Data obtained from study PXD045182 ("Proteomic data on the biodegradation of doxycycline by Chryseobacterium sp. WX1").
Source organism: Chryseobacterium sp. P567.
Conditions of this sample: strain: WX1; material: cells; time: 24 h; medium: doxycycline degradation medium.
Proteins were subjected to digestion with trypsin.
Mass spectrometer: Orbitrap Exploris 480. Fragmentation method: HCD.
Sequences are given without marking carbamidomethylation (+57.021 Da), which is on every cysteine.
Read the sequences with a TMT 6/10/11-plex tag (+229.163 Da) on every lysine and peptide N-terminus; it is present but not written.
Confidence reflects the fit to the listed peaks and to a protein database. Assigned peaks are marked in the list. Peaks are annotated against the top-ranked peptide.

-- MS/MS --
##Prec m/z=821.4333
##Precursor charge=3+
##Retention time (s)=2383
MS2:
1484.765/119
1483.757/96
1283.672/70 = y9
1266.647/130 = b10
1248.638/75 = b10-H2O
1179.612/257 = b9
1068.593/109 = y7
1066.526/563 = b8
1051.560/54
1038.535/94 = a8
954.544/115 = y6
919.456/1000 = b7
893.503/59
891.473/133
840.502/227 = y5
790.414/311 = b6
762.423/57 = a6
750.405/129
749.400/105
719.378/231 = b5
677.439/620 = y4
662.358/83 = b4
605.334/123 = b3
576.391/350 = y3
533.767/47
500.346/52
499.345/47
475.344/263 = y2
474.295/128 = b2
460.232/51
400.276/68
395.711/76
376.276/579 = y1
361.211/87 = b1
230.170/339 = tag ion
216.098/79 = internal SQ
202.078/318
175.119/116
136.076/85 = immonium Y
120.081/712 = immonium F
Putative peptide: MIMGGAEFLSQNNYTTVK
Reliability: 0.99
Mass error: +1.2 ppm
Explained intensity: 82%
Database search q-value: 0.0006
Protein match: DUF4595 domain-containing protein (EU348_03610, A0A411DIX2)
Position in protein: 198-215
Order taken from the database: none